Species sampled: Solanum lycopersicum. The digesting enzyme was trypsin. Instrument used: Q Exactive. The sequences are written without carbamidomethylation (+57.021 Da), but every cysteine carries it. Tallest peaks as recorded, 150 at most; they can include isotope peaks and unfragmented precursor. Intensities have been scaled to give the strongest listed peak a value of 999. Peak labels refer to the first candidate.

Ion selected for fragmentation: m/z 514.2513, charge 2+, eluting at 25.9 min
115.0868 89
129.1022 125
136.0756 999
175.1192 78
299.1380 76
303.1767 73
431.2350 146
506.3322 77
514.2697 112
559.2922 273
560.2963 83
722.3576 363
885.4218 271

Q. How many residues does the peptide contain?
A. Residue count: 9.

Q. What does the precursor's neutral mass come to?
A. 1026.488 Da [(m/z − 1.00728) × 2].

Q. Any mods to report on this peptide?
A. No, nothing to report.

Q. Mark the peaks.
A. 175.12 = y1, 303.18 = y3, 431.24 = y4, 559.29 = y5, 722.36 = y6, 885.42 = y7, 115.09 = a2, 136.08 = imm(Y), 560.30 = y5 iso1

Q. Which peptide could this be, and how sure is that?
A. AAYYQQGAR - 99%

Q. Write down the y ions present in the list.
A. y1, y3, y4, y5, y6 and y7.

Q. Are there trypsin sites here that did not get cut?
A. Count: 0.